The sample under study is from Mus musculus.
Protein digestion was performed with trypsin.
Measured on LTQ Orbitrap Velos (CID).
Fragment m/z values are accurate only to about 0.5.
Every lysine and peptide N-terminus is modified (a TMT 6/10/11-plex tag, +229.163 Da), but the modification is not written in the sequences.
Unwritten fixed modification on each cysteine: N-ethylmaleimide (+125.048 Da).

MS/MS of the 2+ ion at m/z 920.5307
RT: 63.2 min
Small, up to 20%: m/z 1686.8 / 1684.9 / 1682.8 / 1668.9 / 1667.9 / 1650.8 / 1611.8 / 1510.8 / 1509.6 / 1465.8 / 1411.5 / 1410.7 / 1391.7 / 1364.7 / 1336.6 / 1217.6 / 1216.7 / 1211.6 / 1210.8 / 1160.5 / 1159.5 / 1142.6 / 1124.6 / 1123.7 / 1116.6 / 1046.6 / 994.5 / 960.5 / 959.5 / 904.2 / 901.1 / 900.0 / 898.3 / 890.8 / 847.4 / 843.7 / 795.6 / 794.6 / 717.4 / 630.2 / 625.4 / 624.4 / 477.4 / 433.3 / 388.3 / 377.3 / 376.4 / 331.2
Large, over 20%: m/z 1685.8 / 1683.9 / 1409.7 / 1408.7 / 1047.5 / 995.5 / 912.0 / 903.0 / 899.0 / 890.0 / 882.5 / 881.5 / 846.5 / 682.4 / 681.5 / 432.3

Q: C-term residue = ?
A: Lysine [K].

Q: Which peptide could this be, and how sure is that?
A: TTPTSELSLGFTK [secure]

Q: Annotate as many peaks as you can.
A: {"b1": 331.2, "y1": 376.4, "b2": 432.3, "y2": 477.4, "y3": 624.4, "b4": 630.2, "y4": 681.5, "b5": 717.4, "y5": 794.6, "b6": 846.5, "b6 M+1": 847.4, "y6": 881.5, "b7": 959.5, "y7": 994.5, "b8": 1046.6, "y8": 1123.7, "y8 M+1": 1124.6, "b9": 1159.5, "y9": 1210.8, "b10": 1216.7, "y11-NH3": 1391.7, "y11": 1408.7, "y12": 1509.6}

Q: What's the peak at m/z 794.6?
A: m/z 794.6 is assigned as y5, that is, the last 5 residues (LGFTK), charge 1+.

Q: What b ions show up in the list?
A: b1, b2, b4, b5, b6, b7, b8, b9 and b10.

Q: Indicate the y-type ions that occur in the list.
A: y1, y2, y3, y4, y5, y6, y7, y8, y9, y11 and y12.